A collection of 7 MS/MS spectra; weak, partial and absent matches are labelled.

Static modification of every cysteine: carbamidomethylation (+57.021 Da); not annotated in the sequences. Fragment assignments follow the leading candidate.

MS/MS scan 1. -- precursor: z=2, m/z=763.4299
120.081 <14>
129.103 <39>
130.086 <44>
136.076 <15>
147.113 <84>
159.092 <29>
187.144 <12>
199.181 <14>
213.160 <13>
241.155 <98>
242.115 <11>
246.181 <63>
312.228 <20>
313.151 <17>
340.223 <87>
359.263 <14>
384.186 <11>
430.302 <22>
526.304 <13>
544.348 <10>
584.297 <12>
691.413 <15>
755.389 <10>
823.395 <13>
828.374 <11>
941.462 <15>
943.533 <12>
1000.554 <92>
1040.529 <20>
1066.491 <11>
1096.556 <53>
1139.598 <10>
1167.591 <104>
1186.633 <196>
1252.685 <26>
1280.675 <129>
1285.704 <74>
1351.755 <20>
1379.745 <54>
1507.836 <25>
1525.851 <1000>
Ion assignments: 129.103 y1-H2O | 130.086 y1-NH3 | 147.113 y1 | 159.092 W immonium | 213.160 a2 | 241.155 b2 | 246.181 y2 | 312.228 a3 | 340.223 b3 | 359.263 y3 | 430.302 y4 | 526.304 b4 | 584.297 b11^2 | 943.533 y9 | 1000.554 y10 | 1096.556 b10 | 1139.598 a11 | 1167.591 b11 | 1186.633 y11 | 1252.685 a12 | 1280.675 b12 | 1285.704 y12 | 1351.755 a13 | 1379.745 b13 | 1525.851 parent
Candidates:
#1 (+27.99)-LVVWGGNRGEALVK, 85%
Modifications: formylation on the N-terminus | Molecular formula: C69H112N20O19 | Theoretical neutral mass: 1524.8413 Da | Neutral mass: 1524.845 Da

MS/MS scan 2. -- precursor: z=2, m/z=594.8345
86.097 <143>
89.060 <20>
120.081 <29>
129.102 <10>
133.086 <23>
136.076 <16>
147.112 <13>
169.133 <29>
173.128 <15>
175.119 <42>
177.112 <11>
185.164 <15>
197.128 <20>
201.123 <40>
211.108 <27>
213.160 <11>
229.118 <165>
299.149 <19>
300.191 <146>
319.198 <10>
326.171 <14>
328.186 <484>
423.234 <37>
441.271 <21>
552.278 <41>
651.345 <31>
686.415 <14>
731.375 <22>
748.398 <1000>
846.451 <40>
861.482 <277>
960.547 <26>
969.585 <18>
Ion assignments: 86.097 L/I immonium | 120.081 F immonium | 169.133 int. PV-CO | 175.119 y1 | 185.164 int. LV-CO | 197.128 int. PV | 201.123 a2 | 211.108 b2-H2O | 213.160 int. LV | 229.118 b2 | 300.191 a3 | 326.171 int. PVE | 328.186 b3 | 423.234 y3 | 441.271 b4 | 552.278 y4 | 651.345 y5 | 731.375 y6-NH3 | 748.398 y6 | 861.482 y7 | 960.547 y8
Candidates:
#1 (+27.99)-SLVLPVETFR, 80%
#2 S(+27.99)LVLPVETFR, 10%
Neutral mass: 1187.654 Da

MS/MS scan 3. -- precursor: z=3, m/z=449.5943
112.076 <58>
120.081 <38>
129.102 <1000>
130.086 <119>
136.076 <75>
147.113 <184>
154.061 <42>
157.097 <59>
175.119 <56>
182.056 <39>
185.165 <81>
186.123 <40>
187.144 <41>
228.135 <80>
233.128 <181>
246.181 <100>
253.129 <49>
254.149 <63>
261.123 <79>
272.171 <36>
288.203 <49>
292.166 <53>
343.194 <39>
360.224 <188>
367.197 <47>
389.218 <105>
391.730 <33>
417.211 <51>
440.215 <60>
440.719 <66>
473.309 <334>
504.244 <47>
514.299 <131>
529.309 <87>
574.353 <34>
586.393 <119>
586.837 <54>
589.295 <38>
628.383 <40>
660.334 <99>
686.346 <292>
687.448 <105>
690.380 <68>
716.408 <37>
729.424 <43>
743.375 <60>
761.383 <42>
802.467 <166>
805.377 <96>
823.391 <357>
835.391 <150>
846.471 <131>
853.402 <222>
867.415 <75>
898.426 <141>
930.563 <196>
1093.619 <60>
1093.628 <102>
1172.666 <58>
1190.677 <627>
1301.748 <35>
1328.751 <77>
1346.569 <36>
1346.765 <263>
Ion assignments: 129.102 a1 | 130.086 y1-NH3 | 136.076 Y immonium | 147.113 y1 | 157.097 b1 | 228.135 int. IN | 233.128 int. PY-CO | 246.181 y2 | 254.149 b2 | 261.123 int. PY | 292.166 int. YK | 343.194 y3-NH3 | 360.224 y3 | 389.218 a3 | 417.211 b3 | 473.309 y4 | 504.244 int. PYKD | 586.393 y5 | 586.837 y10-H2O^2 | 660.334 b5 | 743.375 b6-H2O | 761.383 b6 | 802.467 y7 | 930.563 y8 | 1093.628 y9 | 1172.666 y10-H2O | 1190.677 y10 | 1346.765 parent
Candidates:
#1 (+27.99)-KPYKDTLINVK, 90%
Modifications: formylation on the N-terminus | Molecular formula: C62H103N15O18 | Theoretical neutral mass: 1345.7606 Da | Neutral mass: 1345.761 Da

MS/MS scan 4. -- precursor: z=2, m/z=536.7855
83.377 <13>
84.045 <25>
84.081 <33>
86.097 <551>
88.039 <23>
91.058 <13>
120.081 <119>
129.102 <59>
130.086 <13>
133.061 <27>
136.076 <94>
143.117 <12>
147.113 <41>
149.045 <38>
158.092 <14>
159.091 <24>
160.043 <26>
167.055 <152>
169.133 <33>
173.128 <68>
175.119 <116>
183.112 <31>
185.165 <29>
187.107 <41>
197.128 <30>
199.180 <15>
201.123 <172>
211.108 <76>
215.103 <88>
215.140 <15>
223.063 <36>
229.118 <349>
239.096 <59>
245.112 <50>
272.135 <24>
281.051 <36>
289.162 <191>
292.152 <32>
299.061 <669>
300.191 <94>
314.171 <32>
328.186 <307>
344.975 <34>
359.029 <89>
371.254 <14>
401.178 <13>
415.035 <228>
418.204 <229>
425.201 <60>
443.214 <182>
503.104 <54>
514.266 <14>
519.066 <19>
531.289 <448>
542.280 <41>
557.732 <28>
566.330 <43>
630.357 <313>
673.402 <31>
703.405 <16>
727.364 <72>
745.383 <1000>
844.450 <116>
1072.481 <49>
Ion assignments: 84.045 E-H2O immonium | 86.097 L/I immonium | 88.039 a1 | 158.092 y1-NH3 | 175.119 y1 | 187.107 int. VD-CO | 201.123 a2 | 211.108 b2-H2O | 215.103 int. VD | 229.118 b2 | 272.135 y2-NH3 | 289.162 y2 | 300.191 a3 | 314.171 int. VDV | 328.186 b3 | 401.178 y3-NH3 | 418.204 y3 | 425.201 b4-H2O | 443.214 b4 | 514.266 y4-NH3 | 531.289 y4 | 542.280 b5 | 630.357 y5 | 745.383 y6 | 844.450 y7
Candidates:
#1 (+27.99)-SLVDVLENR, 85%
Modifications: formylation on the N-terminus | Molecular formula: C45H77N13O17 | Theoretical neutral mass: 1071.5560 Da | Neutral mass: 1071.556 Da

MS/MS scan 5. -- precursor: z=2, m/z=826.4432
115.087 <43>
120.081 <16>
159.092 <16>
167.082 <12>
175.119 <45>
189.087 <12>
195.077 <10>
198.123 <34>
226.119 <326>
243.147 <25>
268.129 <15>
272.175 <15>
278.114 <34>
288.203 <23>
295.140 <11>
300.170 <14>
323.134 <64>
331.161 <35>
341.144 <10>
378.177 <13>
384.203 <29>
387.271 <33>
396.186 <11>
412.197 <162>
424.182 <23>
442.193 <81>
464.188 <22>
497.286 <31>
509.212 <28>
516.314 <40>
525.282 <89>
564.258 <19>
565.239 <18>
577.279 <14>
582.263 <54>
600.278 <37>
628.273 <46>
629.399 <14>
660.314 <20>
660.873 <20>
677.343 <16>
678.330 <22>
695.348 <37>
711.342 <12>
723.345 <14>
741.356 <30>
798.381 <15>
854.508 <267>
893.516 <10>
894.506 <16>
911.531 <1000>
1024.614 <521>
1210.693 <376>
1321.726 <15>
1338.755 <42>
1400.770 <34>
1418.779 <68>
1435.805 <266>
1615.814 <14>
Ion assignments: 159.092 W immonium | 175.119 y1 | 189.087 a2 | 198.123 int. PQ-CO | 226.119 int. PQ | 272.175 int. WL-CO | 288.203 y2 | 300.170 int. WL | 387.271 y3 | 412.197 int. PQW | 424.182 b4-H2O | 442.193 b4 | 516.314 y4 | 525.282 int. PQWL | 600.278 a5 | 628.273 b5 | 629.399 y5 | 660.873 y11-H2O^2 | 723.345 b6-H2O | 741.356 b6 | 798.381 b7 | 854.508 y7 | 893.516 y8-H2O | 894.506 y8-NH3 | 911.531 y8 | 1024.614 y9 | 1210.693 y10 | 1321.726 y11-NH3 | 1338.755 y11 | 1418.779 y12-NH3 | 1435.805 y12
Candidates:
#1 (+27.99)-TSPQWLGPQIEVIR, 50%
#2 TS(+27.99)PQWLGPQIEVIR, 25%
#3 T(+27.99)SPQWLGPQIEVIR, 15%
Neutral mass: 1650.872 Da

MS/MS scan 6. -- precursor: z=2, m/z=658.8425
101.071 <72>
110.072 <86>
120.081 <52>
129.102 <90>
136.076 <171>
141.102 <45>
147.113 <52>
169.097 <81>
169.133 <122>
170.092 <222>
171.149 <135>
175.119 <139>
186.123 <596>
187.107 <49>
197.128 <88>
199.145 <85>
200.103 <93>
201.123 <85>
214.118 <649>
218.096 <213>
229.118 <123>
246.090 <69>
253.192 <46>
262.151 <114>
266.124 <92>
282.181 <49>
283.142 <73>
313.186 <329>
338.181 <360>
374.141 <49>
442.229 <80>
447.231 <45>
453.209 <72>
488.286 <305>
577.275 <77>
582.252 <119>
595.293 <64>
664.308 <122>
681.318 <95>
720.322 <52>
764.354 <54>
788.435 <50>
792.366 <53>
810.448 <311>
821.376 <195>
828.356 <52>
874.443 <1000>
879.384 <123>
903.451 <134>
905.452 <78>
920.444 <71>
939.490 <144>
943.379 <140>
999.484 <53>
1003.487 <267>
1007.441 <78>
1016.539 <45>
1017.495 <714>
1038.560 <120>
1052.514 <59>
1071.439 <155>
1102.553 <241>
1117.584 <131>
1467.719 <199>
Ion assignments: 175.119 y1 | 186.123 a2 | 214.118 b2 | 313.186 b3 | 442.229 b4 | 577.275 y5 | 664.308 y6 | 810.448 y8-CH4SO | 874.443 y8 | 939.490 y9-CH4SO | 1003.487 y9 | 1038.560 y10-CH4SO | 1052.514 b10-H2O | 1102.553 y10
Candidates:
#1 NVVEPISPM(+15.99)SAR isolated at M+1, 98%
Modifications: oxidation on M9 | Molecular formula: C55H94N16O19S | Theoretical neutral mass: 1314.6602 Da | Neutral mass: 1315.670 Da (M+1 peak)

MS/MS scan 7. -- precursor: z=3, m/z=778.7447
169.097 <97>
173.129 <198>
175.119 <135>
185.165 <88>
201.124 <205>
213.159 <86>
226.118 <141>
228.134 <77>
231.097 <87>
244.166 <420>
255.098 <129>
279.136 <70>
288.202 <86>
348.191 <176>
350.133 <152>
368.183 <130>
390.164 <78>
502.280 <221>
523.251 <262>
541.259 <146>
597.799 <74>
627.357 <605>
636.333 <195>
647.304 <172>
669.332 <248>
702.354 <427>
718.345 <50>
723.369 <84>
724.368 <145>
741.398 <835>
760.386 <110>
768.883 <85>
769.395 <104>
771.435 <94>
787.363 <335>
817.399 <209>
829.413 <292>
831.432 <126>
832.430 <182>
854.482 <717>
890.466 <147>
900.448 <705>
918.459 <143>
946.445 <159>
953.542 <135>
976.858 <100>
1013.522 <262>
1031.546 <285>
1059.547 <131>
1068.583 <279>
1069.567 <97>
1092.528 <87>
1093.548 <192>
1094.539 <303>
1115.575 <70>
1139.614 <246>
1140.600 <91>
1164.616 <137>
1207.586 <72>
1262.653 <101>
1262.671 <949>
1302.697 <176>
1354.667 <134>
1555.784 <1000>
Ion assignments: 175.119 y1 | 288.202 y2 | 348.191 int. ALY | 350.133 int. YAD | 627.357 y5 | 647.304 b6 | 724.368 y6-NH3 | 741.398 y6 | 760.386 b7 | 829.413 b8-H2O | 854.482 y7 | 890.466 a9 | 900.448 b9-H2O | 918.459 b9 | 953.542 y8 | 1013.522 b10-H2O | 1031.546 b10 | 1068.583 y9 | 1139.614 y10 | 1302.697 y11
Candidates:
#1 EM(+15.99)ASVLLSALYADVINPNQIR isolated at M+1, 99%
Modifications: oxidation on M2 | Molecular formula: C102H169N27O33S | Theoretical neutral mass: 2332.2097 Da | Neutral mass: 2333.212 Da (M+1 peak)

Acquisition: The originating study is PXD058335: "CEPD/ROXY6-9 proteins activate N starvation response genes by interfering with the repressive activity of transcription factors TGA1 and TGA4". The sample is from Arabidopsis thaliana. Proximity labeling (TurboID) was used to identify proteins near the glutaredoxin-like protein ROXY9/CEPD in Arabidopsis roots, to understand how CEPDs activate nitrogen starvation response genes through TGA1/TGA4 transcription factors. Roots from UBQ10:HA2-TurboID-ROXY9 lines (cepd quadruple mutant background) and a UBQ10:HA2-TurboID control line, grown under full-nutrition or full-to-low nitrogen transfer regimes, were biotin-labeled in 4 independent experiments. The protease used was trypsin. The data come from Q Exactive HF. The peak lists were processed by MaxQuant, which moves fragments of known charge to their 1+ m/z.